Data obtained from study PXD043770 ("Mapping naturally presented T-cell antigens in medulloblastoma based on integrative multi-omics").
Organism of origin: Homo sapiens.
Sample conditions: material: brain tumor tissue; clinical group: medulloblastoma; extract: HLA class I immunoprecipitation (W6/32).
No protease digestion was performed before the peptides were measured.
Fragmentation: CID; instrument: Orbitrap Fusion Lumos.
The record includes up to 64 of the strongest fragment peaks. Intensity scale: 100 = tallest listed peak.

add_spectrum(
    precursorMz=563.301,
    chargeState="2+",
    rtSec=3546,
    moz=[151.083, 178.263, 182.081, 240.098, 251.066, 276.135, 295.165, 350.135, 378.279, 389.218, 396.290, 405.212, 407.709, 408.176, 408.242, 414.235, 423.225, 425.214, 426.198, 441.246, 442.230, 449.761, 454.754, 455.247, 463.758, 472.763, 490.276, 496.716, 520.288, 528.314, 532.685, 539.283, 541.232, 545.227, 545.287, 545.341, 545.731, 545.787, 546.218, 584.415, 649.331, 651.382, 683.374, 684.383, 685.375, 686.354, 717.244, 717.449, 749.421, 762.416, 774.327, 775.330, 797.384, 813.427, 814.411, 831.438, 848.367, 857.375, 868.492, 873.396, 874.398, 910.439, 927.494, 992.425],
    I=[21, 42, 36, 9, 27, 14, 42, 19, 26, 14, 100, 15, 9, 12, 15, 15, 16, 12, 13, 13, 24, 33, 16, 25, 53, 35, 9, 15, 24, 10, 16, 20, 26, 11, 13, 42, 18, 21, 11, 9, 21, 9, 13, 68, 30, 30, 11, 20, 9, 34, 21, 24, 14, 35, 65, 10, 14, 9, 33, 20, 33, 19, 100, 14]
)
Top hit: QEGKLFQLY (near certain)
Modifications: none
Chemical formula: C53H80N12O15
Cleavages seen: 5 of 8
From protein: Large ribosomal subunit protein mL41 (MRPL41, Q8IXM3)
Residues: 123-131
Precursor neutral mass: 1124.587 Da
Order taken from the database: Q1-E2, G3-K4, L5-F6
Annotated peaks:
182.081  y1
240.098  b2-H2O
295.165  y2
389.218  internal-LFQ
405.212  y3-H2O
407.709  b7-NH3 2+
423.225  y3
425.214  b4-H2O
426.198  b4-NH3
463.758  b8-H2O 2+
472.763  b8 2+
539.283  b5-NH3
683.374  y5
686.354  b6-NH3
813.427  b7-H2O
814.411  b7-NH3
831.438  b7
868.492  y7
927.494  b8-NH3